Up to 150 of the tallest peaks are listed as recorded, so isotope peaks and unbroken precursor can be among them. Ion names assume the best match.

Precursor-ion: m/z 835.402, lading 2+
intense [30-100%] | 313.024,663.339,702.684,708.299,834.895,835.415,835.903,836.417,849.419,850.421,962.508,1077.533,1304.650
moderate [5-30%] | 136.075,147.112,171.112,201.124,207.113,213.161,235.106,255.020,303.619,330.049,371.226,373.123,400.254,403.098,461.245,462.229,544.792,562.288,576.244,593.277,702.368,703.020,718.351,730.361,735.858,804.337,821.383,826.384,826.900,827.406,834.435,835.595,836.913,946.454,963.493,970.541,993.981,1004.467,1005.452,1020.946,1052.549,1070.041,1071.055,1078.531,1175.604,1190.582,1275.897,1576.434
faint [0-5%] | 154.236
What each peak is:
ion	m/z
y4	461.245
y5 +T	562.288
y6 +T	663.339
y7 +W	849.419
y8 +I	962.508
y9 +D	1077.533
y11 +NL	1304.650
y12++ +M	718.351
b2 +AY	235.106
b5 +MNL	593.277
b6 +D	708.299
b7 +I	821.383
b5-NH3	576.244
a2	207.113
immonium Y	136.075
y7 M+1	850.421
y9 M+1	1078.531
Call: AYMNLDIWTTTANR, confident, 99%
PTMs: none
Theoretical neutral mass: 1668.7930 Da
Explained intensity: 42%
Backbone bonds with an ion: 8 of 13
Species: Homo sapiens

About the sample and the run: Species of origin: Homo sapiens. Enzymatic digestion was performed using trypsin. Method used for fragmentation: HCD.